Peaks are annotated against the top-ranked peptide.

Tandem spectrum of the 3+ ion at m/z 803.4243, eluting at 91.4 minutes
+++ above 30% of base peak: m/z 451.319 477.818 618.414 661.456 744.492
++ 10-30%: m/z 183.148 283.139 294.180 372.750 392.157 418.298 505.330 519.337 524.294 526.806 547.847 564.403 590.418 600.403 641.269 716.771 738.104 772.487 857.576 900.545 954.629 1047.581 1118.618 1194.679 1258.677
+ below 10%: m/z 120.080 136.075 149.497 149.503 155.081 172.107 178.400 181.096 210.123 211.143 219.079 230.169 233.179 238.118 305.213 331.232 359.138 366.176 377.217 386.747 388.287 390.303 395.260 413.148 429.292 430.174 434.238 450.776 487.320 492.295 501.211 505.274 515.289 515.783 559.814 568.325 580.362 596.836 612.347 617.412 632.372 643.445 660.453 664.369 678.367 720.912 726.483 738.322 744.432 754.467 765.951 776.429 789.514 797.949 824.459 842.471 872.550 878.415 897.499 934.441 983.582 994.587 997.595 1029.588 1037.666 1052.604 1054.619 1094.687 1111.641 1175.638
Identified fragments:
  451.319 y1 +K(tmtpro)
  564.403 y2 +L
  661.456 y3 +P
  331.232 y3^2
  842.471 y4 +T(ph)
  1052.604 y6 +PI
  526.806 y6^2
  418.298 b1 +(tmtpro)-I
  505.330 b2 +S
  618.414 b3 +L
  772.487 b5 +PG
  900.545 b6 +Q
  1047.581 b7 +M(ox)
  1118.618 b8 +A
  1175.638 b9 +G
  643.445 y3-H2O
  744.492 y4-H3PO4
  824.459 y4-H2O
  372.750 y4-H3PO4^2
  857.576 y5-H3PO4
  429.292 y5-H3PO4^2
  954.629 y6-H3PO4
  477.818 y6-H3PO4^2
  568.325 y7-H3PO4^2
  596.836 y8-H3PO4^2
  487.320 b2-H2O
  600.403 b3-H2O
  983.582 b7-CH4SO
  1054.619 b8-CH4SO
  1111.641 b9-CH4SO
  1258.677 b10-H3PO4
  390.303 a1
  590.418 a3
  872.550 a6
  155.081 internal PG
  183.148 internal LP-CO
  211.143 internal LP
  219.079 internal M(ox)A
  283.139 internal PGQ
  392.157 internal T(ph)PI
  430.174 internal PGQM(ox)
  501.211 internal PGQM(ox)A
  305.213 cleaved tag
Proposed sequence: (tmtpro)-ISLPGQM(ox)AGT(ph)PIT(ph)PLK(tmtpro)
Conf.: secure, 99%
Formula: C89[13C]14H178N20[15N]4O34P2S | Mass error: +1.1 ppm | Share of listed intensity explained: 70% | Bond coverage: 13 of 15 | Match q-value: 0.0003 | Taxon: Homo sapiens | Residues whose order the peaks leave open: P4-G5, P11-I12

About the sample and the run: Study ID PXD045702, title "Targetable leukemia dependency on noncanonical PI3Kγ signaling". Taxon: Homo sapiens. Experimental condition: extract: phosphopeptide enrichment (Fe-NTA). The enzyme used for digestion was trypsin. Instrument and fragmentation method: Orbitrap Fusion Lumos, HCD.